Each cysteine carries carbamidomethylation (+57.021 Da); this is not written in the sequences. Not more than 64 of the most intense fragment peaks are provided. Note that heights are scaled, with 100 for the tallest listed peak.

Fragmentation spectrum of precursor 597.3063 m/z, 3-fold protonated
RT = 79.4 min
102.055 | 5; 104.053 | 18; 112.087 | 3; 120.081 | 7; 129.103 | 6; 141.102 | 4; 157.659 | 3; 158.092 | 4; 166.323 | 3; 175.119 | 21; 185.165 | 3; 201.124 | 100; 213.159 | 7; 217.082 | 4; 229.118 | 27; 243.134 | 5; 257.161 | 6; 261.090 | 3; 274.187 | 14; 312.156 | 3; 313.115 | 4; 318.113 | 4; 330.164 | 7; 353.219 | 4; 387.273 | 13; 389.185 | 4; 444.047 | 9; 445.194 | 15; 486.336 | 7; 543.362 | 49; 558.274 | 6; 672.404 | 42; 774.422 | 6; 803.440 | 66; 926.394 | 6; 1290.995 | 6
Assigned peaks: y1 (175.119); y2 (274.187); y3 (387.273); y4 (486.336); y5 (543.362); y6 (672.404); y7 (803.440); b2 (229.118); b3 (330.164); b4 (445.194); b5 (558.274); y1-17 (158.092); y2-17 (257.161); b3-18 (312.156); a2 (201.124); VI-28 internal (185.165); VI internal (213.159); TD internal (217.082); IE internal (243.134); ME internal (261.090); MEG internal (318.113); immonium E (102.055); immonium M (104.053); immonium R-17 (112.087)
Best candidate: DLTDIENSVMEGVIVR, 0.99
PTMs: none | Calculated mass: 1788.8928 Da | Bond coverage: 11 of 15 | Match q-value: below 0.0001 | Source protein: Flagellar motor switch protein FliM (fliM, A0A0B7GXU4) | Location: 144-159 | Neutral mass: 1788.897 Da | Residues whose order the peaks leave open: D1-L2, E6-V9

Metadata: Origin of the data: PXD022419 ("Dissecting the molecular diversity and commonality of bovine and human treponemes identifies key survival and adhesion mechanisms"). Sample conditions: material: cell pellet. Protease: trypsin. Instrument | Q Exactive.